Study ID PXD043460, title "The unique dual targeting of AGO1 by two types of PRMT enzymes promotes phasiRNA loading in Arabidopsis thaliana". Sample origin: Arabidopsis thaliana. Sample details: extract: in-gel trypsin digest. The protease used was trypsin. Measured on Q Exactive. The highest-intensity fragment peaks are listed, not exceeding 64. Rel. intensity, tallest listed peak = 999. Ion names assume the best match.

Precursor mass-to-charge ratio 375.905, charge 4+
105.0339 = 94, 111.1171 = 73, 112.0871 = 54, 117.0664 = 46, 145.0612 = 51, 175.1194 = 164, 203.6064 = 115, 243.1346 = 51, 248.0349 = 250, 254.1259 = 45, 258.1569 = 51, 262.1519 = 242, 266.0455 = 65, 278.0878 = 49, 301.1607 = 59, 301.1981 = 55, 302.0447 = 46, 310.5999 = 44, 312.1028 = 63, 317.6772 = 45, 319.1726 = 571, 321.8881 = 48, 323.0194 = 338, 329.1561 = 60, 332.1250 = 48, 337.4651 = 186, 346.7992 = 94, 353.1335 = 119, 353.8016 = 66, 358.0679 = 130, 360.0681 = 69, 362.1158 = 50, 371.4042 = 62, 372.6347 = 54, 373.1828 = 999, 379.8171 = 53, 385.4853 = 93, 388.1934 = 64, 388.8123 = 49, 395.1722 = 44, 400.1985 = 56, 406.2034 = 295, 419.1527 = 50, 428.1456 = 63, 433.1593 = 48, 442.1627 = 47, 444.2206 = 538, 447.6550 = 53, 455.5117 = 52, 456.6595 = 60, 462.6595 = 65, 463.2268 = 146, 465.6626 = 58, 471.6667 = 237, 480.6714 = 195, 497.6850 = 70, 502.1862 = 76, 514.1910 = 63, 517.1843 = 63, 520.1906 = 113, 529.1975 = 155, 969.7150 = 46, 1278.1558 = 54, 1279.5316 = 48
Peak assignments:
| m/z | ion |
|---|---|
| 175.12 | y1 +R |
| 262.15 | y2 +S |
| 319.17 | y3 +G |
| 406.20 | y4 +S |
| 203.61 | y4++ |
| 463.23 | y5 +G |
| 372.63 | y8++ +GGE[+37.9469] |
| 480.67 | y10++ +SE |
| 529.20 | y11++ +P |
| 258.16 | b2 +RT |
| 373.18 | b3 +D |
| 444.22 | b4 +A |
| 301.16 | y3-H2O |
| 388.19 | y4-H2O |
| 428.15 | y9-H2O++ |
| 471.67 | y10-H2O++ |
| 520.19 | y11-H2O++ |
| 371.40 | precursor-H2O++++ |
| 117.07 | int. GS-CO |
| 145.06 | int. GS |
| 112.09 | Imm-R-NH3 |
Best match: RTDAPSEGGEGSGSR and a calcium ion in place of two protons (+37.947 Da), position not fixed by the fragments - high, 90%
Observed mass: 1499.591 Da